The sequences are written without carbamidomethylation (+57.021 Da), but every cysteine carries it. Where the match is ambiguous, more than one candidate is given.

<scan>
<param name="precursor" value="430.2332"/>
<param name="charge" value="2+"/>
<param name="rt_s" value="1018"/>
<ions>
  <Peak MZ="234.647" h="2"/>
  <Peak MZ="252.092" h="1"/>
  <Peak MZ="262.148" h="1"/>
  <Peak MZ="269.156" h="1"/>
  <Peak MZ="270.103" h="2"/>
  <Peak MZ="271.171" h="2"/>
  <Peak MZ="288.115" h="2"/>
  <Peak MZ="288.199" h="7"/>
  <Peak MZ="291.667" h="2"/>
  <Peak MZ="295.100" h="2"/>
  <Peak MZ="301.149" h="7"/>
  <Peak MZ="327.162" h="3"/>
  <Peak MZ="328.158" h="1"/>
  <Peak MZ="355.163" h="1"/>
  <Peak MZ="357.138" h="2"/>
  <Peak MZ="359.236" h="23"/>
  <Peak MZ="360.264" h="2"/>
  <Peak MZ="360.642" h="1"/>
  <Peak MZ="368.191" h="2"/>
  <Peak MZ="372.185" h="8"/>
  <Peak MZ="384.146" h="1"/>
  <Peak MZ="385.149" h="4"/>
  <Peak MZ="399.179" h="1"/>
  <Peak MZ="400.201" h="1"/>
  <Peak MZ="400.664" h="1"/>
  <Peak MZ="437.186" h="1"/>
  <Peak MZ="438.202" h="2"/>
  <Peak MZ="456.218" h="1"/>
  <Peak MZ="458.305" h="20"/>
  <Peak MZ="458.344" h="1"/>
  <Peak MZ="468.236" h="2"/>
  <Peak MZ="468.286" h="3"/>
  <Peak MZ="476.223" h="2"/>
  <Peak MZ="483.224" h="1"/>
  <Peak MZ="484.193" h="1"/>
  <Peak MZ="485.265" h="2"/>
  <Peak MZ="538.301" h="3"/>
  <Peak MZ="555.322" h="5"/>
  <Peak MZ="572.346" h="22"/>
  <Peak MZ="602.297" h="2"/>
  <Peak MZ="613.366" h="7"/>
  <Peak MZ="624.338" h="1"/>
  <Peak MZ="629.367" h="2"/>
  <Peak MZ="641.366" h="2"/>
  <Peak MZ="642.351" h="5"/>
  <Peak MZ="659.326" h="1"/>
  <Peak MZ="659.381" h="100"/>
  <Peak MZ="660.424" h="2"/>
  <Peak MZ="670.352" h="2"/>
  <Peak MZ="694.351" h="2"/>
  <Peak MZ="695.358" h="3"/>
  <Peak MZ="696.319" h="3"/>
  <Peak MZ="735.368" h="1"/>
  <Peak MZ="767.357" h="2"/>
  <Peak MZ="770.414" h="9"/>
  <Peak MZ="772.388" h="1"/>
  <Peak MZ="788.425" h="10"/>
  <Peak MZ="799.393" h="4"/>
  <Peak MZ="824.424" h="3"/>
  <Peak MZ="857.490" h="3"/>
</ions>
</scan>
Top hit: AESNVAIR
Chance of being right: 0.99
Runners-up: n/a
Molecular formula: C35H62N12O13
Monoisotopic mass: 858.4559 Da
Matched intensity: 73%
Backbone bonds with an ion: 6 of 7
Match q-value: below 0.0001
Protein match: Large ribosomal subunit assembly factor BipA (bipA, A0A0H3C6J8)
Location: 345-352
Taxon: Caulobacter vibrioides
Observed mass: 858.452 Da
Peptide ends: one end was not made by the enzyme
Residues the ladder does not order: I7-R8
Ion assignments: {"270.103": "b3-H2O", "271.171": "y2-NH3", "288.115": "b3", "288.199": "y2", "301.149": "internal-SNV", "359.236": "y3", "372.185": "internal-SNVA", "384.146": "b4-H2O", "458.305": "y4", "483.224": "b5-H2O", "484.193": "b5-NH3", "555.322": "y5-NH3", "572.346": "y5", "641.366": "y6-H2O", "642.351": "y6-NH3", "659.381": "y6", "770.414": "y7-H2O", "788.425": "y7"}

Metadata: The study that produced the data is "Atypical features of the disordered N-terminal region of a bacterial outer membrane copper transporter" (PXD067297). The sample was taken from Caulobacter vibrioides NA1000. Recorded for this sample: strain: NA1000; medium: PYE. The protease here was trypsin. The instrument in this experiment was timsTOF Pro.